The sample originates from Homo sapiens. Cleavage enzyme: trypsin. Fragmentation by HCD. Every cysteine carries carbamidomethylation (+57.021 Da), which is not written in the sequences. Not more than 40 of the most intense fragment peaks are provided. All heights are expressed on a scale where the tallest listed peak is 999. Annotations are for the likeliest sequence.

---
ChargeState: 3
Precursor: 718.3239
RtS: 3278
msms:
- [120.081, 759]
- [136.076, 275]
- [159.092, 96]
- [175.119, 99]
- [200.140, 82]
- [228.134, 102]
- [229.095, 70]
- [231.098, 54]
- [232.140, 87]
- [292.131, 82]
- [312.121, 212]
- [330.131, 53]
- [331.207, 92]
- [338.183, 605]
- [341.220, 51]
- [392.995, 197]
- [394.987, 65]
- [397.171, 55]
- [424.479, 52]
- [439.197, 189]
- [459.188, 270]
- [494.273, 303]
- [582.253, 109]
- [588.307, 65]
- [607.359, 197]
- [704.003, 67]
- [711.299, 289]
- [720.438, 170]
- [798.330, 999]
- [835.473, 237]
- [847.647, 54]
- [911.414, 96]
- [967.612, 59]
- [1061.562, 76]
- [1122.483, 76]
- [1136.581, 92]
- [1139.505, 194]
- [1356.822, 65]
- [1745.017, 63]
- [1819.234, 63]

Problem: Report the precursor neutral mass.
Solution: 2151.950 Da; that is (m/z − 1.00728) times 3.

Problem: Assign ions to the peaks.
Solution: imm. F at 120.081, imm. Y at 136.076, y1+ at 175.119, internal NL-CO at 200.140, internal NL at 228.134, internal NN at 229.095, a2+ at 231.098, internal YQ at 292.131, b3-H2O+ at 312.121, b3+ at 330.131, y2+ at 338.183, internal FYQ at 439.197, b4-H2O+ at 459.188, y4+ at 582.253, y5+ at 711.299, y6+ at 798.330, y7+ at 911.414, y9-NH3+ at 1122.483, y9+ at 1139.505

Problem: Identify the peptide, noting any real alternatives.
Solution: EEAFYQFVNNLSEEDYR - confident

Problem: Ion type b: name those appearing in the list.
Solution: b3.

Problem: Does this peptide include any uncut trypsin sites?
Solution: It has none.